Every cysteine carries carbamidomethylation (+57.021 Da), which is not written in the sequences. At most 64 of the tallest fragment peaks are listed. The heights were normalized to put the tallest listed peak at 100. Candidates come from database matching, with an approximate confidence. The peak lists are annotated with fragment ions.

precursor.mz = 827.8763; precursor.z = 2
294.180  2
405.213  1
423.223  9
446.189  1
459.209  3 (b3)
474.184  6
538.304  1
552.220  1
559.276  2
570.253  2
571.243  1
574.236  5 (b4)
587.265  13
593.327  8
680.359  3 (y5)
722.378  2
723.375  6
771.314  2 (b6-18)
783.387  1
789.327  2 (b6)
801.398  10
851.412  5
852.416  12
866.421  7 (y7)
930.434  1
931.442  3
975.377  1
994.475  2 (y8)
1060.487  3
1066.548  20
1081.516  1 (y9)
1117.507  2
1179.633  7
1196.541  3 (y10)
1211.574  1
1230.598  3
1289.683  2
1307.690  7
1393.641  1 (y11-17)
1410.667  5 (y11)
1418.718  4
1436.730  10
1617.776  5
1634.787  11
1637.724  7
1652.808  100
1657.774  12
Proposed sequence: DEK[hydroxyisobutyryl]DSQGENMFLR
Conf.: weak
Precursor neutral mass: 1653.738 Da

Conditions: The sample originates from Mus musculus. The sample: material: kidney. Enzyme used for proteolysis: trypsin. The spectra were recorded on timsTOF Pro. The software merged each recognised isotope cluster into one peak at charge 1.